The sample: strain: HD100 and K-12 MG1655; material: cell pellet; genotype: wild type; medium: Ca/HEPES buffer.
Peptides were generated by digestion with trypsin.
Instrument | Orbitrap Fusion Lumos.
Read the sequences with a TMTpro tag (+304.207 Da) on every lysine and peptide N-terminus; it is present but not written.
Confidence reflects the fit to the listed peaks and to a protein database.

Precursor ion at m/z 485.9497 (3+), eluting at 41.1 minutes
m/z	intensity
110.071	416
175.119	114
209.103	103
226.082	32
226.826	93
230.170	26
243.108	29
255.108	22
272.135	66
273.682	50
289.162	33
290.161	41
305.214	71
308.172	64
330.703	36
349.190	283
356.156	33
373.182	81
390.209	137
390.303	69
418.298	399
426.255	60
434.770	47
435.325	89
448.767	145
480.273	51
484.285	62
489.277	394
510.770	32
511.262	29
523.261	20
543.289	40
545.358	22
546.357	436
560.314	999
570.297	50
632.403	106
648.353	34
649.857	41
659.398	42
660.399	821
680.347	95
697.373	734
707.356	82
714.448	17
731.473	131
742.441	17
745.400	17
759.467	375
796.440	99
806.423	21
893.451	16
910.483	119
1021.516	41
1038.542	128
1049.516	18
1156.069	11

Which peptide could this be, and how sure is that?
LQNVHAVTNR
P(correct): 99%

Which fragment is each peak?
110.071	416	imm H
175.119	114	y1+
209.103	103	int HA
226.082	32	?
226.826	93	?
230.170	26	?
243.108	29	int QN
255.108	22	?
272.135	66	y2-NH3+
273.682	50	?
289.162	33	y2+
290.161	41	?
305.214	71	intact tag
308.172	64	int VHA
330.703	36	?
349.190	283	y6++
356.156	33	?
373.182	81	y3-NH3+
390.209	137	y3+
390.303	69	a1+
418.298	399	b1+
426.255	60	?
434.770	47	?
435.325	89	?
448.767	145	b5++
480.273	51	parent-NH3+++
484.285	62	b6++
489.277	394	y4+
510.770	32	y9-H2O++
511.262	29	y9-NH3++
523.261	20	?
543.289	40	y5-NH3+
545.358	22	?
546.357	436	b2+
560.314	999	y5+
570.297	50	?
632.403	106	a3+
648.353	34	?
649.857	41	?
659.398	42	?
660.399	821	b3+
680.347	95	y6-NH3+
697.373	734	y6+
707.356	82	?
714.448	17	?
731.473	131	a4+
742.441	17	b4-NH3+
745.400	17	?
759.467	375	b4+
796.440	99	y7+
806.423	21	?
893.451	16	y8-NH3+
910.483	119	y8+
1021.516	41	y9-NH3+
1038.542	128	y9+
1049.516	18	?
1156.069	11	?

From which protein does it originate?
DNA-directed RNA polymerase subunit beta' (rpoC, Q6MJ10), residues 946 to 955.

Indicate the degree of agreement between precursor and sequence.
With a calculated m/z of 485.9499, the error comes to -0.4 ppm.

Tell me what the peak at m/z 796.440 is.
Peak at m/z 796.440, assigned y7+: the last 7 residues (VHAVTNR), charge 1+.